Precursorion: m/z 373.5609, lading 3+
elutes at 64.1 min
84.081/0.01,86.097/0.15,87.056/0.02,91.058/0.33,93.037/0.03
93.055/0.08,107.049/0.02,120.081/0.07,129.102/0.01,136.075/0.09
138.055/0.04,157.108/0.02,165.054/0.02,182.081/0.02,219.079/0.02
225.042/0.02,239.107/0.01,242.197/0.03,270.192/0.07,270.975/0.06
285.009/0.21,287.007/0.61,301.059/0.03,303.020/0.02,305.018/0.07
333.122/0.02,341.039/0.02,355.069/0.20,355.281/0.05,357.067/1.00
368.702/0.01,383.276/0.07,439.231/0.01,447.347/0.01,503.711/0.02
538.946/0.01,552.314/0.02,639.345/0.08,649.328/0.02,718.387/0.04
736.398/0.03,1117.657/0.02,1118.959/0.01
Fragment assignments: 86.10 [imm L/I], 136.08 [imm Y], 182.08 [y1], 242.20 [a2], 270.19 [b2], 355.28 [a3], 368.70 [y6^2], 383.28 [b3], 439.23 [y3], 552.31 [y4], 639.35 [y5], 718.39 [y6-18], 736.40 [y6]
Rank 1: RLIPSLRTY (0.99)
Modifications: none; Precursor error: +0.1 ppm; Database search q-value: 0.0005; Protein match: Cytoplasmic dynein 1 heavy chain 1 (DYNC1H1, Q14204); Location: 2757-2765

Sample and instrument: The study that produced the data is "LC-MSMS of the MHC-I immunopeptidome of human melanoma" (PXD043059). Sample source (organism): Homo sapiens. The peptides went into the measurement without being digested by a protease. Acquisition was done on orbitrap.